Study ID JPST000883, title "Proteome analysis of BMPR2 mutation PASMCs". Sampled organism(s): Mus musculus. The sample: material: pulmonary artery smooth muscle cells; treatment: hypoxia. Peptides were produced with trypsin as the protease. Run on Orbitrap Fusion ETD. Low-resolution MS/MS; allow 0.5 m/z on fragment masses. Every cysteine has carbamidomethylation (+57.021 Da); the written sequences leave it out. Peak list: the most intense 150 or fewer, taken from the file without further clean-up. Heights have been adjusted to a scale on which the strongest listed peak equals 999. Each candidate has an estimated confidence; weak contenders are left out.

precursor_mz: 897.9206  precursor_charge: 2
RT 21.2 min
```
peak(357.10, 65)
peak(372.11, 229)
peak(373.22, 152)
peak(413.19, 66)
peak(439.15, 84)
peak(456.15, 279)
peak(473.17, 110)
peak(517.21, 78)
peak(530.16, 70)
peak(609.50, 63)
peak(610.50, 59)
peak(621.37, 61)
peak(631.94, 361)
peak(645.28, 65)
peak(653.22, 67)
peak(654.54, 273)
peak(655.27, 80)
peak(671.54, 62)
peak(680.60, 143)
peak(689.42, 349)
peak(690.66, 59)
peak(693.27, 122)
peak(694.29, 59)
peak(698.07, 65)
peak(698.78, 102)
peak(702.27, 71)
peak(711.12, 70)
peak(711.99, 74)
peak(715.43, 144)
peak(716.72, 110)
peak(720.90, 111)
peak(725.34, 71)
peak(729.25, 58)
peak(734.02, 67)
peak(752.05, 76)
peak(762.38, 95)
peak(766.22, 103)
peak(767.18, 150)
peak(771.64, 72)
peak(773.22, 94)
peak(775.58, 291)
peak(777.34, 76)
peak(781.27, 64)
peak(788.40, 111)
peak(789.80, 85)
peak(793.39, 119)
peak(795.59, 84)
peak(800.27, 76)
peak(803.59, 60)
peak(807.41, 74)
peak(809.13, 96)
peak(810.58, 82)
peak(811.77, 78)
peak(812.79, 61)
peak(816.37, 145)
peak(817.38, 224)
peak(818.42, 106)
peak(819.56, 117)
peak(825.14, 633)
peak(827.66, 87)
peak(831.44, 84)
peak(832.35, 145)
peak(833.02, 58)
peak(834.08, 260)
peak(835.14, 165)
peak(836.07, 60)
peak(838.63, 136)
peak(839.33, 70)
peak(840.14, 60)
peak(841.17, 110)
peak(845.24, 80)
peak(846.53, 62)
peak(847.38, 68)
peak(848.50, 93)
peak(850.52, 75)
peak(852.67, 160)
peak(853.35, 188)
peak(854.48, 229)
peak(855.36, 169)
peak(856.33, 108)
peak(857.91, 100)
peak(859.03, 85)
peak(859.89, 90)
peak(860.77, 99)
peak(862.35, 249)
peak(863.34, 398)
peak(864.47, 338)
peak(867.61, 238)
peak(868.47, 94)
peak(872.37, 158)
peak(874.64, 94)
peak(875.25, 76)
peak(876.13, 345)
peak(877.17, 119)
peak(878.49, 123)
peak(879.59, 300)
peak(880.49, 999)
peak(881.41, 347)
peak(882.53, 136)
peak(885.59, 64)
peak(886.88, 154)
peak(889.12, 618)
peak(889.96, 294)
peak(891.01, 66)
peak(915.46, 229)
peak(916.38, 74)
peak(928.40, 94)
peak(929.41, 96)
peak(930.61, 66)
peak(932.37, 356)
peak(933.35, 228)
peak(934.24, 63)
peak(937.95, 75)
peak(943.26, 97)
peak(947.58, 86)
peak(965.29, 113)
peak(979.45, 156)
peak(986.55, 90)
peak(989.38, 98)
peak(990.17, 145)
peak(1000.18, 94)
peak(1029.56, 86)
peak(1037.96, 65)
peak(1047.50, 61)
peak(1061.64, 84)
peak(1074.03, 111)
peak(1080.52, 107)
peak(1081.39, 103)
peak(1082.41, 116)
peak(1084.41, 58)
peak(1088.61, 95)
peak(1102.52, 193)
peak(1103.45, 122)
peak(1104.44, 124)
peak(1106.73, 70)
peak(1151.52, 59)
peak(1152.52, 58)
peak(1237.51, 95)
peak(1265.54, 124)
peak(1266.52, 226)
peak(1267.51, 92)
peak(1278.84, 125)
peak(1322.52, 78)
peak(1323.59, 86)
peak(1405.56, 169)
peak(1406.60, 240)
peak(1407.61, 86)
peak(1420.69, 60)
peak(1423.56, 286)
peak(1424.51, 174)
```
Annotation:
| m/z | ion |
|---|---|
| 372.11 | y3 |
| 473.17 | y4 |
| 530.16 | y5 |
| 693.27 | y6 |
| 863.34 | y8 |
| 631.94 | y11++ |
| 817.38 | b6 |
| 932.37 | b7 |
| 1102.52 | b9 |
| 1265.54 | b10 |
| 1322.52 | b11 |
| 1423.56 | b12 |
| 825.14 | b14++ |
| 800.27 | b6-NH3 |
| 1084.41 | b9-H2O |
| 1405.56 | b12-H2O |
| 1406.60 | b12-NH3 |
| 689.42 | y12++ or b5 |
| 889.12 | parent-H2O++ |
| 694.29 | y6 13C |
| 818.42 | b6 13C |
| 933.35 | b7 13C |
| 1103.45 | b9 13C |
| 1407.61 | b12-NH3 13C |
| 1424.51 | b12 13C |
Rank 1: (+42.01)-MEDDRKDAVYGTPQK [confident, 99%]
Mods: acetylation on the N-terminus; Molecular formula: C75H119N21O28S; Monoisotopic mass: 1793.8254 Da; Error: +0.7 ppm; Matched intensity: 27%; Bonds covered: 8 of 14; Order not shown by the fragments: M1-D4, R5-K6, A8-V9, P13-Q14